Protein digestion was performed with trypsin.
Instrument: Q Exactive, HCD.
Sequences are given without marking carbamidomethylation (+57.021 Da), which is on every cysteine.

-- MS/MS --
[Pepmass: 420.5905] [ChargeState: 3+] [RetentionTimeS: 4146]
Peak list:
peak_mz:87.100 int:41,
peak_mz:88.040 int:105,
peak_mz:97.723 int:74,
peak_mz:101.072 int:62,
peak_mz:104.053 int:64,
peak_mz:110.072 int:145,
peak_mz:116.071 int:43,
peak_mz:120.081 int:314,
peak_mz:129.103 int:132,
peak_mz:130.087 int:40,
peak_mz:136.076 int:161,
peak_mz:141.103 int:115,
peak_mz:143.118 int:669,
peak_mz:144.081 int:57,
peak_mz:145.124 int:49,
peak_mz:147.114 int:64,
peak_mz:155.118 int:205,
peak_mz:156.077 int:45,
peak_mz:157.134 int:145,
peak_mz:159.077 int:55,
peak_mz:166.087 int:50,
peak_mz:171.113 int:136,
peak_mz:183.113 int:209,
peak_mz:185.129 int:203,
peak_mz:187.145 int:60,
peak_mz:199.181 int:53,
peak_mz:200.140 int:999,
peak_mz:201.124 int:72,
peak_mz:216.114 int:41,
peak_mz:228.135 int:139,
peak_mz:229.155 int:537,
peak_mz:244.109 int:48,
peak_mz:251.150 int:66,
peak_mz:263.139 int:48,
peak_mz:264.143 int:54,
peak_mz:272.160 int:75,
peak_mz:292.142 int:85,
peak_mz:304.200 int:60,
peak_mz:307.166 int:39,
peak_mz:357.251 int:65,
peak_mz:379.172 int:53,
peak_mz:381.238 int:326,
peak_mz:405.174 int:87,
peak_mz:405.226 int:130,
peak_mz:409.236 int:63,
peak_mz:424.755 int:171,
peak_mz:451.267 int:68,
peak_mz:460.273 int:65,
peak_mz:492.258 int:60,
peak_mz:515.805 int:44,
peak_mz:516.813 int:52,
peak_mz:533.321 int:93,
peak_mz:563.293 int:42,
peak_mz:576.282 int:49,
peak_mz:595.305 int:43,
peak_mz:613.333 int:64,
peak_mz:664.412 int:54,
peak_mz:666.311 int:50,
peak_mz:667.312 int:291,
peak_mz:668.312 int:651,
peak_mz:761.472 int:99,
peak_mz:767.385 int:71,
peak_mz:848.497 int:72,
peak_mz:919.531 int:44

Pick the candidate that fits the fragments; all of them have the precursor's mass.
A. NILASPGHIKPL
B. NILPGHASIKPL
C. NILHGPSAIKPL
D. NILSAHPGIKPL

A: NILASPGHIKPL. Ion types: b and y; matched: 12 for A, 6 for B, 6 for C and 8 for D.

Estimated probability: 99%
Peak assignments:
229.155 → y2
357.251 → y3
304.200 → y5++
664.412 → y6
761.472 → y7
381.238 → y7++
848.497 → y8
424.755 → y8++
919.531 → y9
460.273 → y9++
516.813 → y10++
228.135 → b2
451.267 → y9-H2O++
200.140 → a2
272.160 → internal-LAS
292.142 → internal-PGH
379.172 → internal-SPGH
405.226 → internal-PGHI
533.321 → internal-PGHIK
110.072 → imm(H)